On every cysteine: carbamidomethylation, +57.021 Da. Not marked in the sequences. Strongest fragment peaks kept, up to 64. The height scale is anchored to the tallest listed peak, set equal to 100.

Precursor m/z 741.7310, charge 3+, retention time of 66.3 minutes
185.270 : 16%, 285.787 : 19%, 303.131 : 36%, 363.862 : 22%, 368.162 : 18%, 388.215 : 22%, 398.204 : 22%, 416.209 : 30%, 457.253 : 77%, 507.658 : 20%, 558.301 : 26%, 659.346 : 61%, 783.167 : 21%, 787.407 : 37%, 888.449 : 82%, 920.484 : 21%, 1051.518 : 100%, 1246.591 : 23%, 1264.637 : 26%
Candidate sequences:
  STNLLAVLFNVYTQTTPNAR [90%]
Mass error: +0.7 ppm | Matched intensity: 69% | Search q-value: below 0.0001 | Protein's organism: Saccharomyces cerevisiae
Labelled peaks: {"303.131": "b3", "398.204": "b4-H2O", "457.253": "y4", "558.301": "y5", "659.346": "y6", "787.407": "y7", "888.449": "y8", "1051.518": "y9", "1264.637": "y11"}

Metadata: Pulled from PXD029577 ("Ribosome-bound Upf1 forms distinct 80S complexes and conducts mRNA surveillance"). The analysed material came from Saccharomyces cerevisiae. Sample details: method: Orbitrap Fusion Lumos, C-terminal FLAG tag dataset. Enzymatic digestion was performed using trypsin.